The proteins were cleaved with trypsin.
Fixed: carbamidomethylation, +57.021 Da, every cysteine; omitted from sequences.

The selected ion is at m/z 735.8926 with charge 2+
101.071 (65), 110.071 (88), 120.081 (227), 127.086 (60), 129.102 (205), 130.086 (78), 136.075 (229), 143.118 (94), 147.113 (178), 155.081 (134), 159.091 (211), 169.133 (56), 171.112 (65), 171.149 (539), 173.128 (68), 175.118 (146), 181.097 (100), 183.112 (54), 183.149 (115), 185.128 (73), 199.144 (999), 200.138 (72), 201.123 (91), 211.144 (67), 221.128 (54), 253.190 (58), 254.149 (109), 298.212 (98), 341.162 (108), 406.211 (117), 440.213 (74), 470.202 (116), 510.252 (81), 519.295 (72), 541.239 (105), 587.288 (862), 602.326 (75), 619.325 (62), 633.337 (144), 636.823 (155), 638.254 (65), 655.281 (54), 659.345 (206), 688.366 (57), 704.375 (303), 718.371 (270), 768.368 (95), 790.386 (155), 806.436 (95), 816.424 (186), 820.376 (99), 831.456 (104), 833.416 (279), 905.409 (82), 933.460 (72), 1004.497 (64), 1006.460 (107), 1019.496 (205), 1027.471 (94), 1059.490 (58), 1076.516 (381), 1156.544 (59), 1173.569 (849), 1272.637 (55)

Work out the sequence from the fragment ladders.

A neutral mass of 1469.771 Da follows from the precursor at m/z 735.8926 with charge 2+.

y series from the C-terminal end, starting value H2O + H+ (19.018):
y1 147.113: +128.095 = K
y3 406.211: +259.098 = possibly C(+57.02) + V, or M + Q (order not shown)
y4 519.295: +113.084 = L/I
y5 633.337: +114.042 = N
y6 704.375: +71.038 = A
y7 833.416: +129.041 = E
y8 1019.496: +186.080 = W
y9 1076.516: +57.020 = G
y10 1173.569: +97.053 = P
y11 1272.637: +99.068 = V
What remains between the final y ion and the whole peptide (MH+)? 198.14 = perhaps V + V

b ions in order from the N-terminus, measured from a proton (1.007):
b2 199.144: +198.137 = perhaps V + V
b3 298.212: +99.068 = V

Together the steps give [gap 198.137]VPGWEANL[gap 259.098]K, with each open stretch written as its mass. Any L could be I.

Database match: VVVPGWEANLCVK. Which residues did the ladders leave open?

The gap of 198.137 is VV, calculated 198.137.
The gap of 259.098 is C[Carbamidomethyl]V, calculated 259.099.
Total: 1469.770 Da calculated, 1469.771 Da from the precursor.

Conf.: 99%
Fragment ions: internal PG-CO (127.086), y1-H2O (129.102), y1-NH3 (130.086), y1 (147.113), internal PG (155.081), imm W (159.091), a2 (171.149), b2 (199.144), internal VPG (254.149), b3 (298.212), internal PGW (341.162), y3 (406.211), internal PGWE (470.202), y8²⁺ (510.252), y4 (519.295), internal PGWEA (541.239), y10²⁺ (587.288), y5 (633.337), y11²⁺ (636.823), internal PGWEAN (655.281), y6 (704.375), y7 (833.416), y8 (1019.496), y9-NH3 (1059.490), y9 (1076.516), y10-NH3 (1156.544), y10 (1173.569), y11 (1272.637)